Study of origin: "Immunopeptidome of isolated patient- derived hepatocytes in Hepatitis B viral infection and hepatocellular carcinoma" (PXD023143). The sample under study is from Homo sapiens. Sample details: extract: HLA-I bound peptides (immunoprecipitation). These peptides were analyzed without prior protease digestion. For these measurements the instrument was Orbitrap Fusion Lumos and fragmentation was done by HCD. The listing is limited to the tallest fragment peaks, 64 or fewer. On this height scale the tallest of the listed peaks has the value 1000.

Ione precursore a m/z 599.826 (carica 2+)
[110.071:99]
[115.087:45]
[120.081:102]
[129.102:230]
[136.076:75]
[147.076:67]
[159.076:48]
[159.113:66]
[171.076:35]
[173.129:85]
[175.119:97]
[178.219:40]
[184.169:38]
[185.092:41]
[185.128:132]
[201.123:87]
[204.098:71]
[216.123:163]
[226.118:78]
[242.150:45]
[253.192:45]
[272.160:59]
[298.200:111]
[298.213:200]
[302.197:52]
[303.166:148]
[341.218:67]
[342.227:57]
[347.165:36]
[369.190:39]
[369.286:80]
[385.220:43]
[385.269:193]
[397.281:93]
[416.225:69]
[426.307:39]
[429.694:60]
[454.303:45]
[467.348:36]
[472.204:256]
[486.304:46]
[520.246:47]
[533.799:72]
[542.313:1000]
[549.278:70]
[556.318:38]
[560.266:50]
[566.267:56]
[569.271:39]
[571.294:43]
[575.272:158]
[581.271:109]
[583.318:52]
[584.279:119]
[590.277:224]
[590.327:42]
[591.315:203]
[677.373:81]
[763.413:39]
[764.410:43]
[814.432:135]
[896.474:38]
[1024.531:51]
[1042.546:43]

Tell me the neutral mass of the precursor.
It is 1197.637 Da, since (m/z − 1.00728) × 2 gives that value.

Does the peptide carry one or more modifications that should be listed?
No reportable modification.

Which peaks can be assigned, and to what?
175.12 [y1+] | 677.37 [y5+] | 814.43 [y6+] | 542.31 [y8++] | 385.22 [b3+] | 896.47 [b7+] | 1024.53 [b8+] | 533.80 [y8-NH3++] | 201.12 [a2+] | 591.32 [prec-NH3++] | 110.07 [imm H] | 120.08 [imm F]

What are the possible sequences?
DLRHFLNQR (0.99)

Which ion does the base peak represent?
The ion y8++ gives the peak at m/z 542.313; it corresponds to the last 8 residues (LRHFLNQR), charge 2+.

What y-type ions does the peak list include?
y1, y5, y6 and y8.